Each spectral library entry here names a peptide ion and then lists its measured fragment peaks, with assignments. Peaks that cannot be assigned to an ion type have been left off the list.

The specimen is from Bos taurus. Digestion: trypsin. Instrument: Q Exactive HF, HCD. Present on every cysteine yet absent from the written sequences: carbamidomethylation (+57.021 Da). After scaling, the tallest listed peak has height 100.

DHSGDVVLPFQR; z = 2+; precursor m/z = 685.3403
110.071		58.1 [H immonium]
120.080		13.9 [F immonium]
175.119		45.9 [y1]
225.099		35.7 [a2]
253.093		100.0 [b2]
322.114		12.8 [b3-H2O]
340.123		22.6 [b3]
512.174		17.8 [b5]
530.274		16.1 [y4-NH3]
547.299		44.2 [y4]
660.386		24.8 [y5]
676.338		24.3 [p-H2O++]
676.837		25.2 [p-NH3++]
710.309		11.6 [b7]
759.454		28.6 [y6]
858.519		27.7 [y7]
973.546		14.7 [y8]
1030.564		49.1 [y9]
1099.582		11.1 [y10-H2O]
1117.596		90.0 [y10]
Reliability: very likely